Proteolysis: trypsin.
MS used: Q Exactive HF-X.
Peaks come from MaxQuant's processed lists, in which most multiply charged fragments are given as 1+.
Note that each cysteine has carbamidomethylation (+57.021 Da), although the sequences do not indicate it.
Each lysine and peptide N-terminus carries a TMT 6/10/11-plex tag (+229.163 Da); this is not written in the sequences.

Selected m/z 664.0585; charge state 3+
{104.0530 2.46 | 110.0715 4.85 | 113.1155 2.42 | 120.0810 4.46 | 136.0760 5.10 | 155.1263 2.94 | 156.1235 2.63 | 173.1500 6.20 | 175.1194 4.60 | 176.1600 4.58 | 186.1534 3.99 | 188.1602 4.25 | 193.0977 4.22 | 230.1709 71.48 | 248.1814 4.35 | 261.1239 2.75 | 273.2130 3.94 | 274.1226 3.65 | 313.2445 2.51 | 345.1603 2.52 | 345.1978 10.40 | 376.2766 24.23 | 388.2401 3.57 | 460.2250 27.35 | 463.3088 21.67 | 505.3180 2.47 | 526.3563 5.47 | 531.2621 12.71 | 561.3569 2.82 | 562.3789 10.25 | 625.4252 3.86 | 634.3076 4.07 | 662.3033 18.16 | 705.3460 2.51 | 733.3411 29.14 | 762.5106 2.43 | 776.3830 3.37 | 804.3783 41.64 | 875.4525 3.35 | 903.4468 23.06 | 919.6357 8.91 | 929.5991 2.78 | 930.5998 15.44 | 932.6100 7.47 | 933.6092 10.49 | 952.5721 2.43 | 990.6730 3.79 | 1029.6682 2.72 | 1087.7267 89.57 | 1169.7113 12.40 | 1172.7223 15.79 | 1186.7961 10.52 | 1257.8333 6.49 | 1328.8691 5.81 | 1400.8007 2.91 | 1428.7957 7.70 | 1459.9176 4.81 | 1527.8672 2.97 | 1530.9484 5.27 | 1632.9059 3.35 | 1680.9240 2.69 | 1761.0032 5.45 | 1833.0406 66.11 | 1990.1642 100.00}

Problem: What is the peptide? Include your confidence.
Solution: DDAMAAVPAKVSK (confident)

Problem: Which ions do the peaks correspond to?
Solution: 1990.1642 -> parent | 1087.7267 -> y6 | 230.1709 -> tag ion | 804.3783 -> b6 | 733.3411 -> b5 | 460.2250 -> b2 | 376.2766 -> y1 | 903.4468 -> b7 | 463.3088 -> y2 | 662.3033 -> b4 | 531.2621 -> b3 | 1186.7961 -> y7 | 345.1978 -> b1 | 562.3789 -> y3 | 919.6357 -> y4 | 1428.7957 -> b10 | 1257.8333 -> y8 | 1328.8691 -> y9 | 526.3563 -> internal-PAK | 1530.9484 -> y11 | 1459.9176 -> y10 | 634.3076 -> a4 | 625.4252 -> internal-VPAK | 990.6730 -> y5 | 274.1226 -> internal-AMA | 776.3830 -> a6 | 875.4525 -> a7 | 1527.8672 -> b11 | 1400.8007 -> a10 | 345.1603 -> internal-AMAA | 705.3460 -> a5 | 104.0530 -> imm. M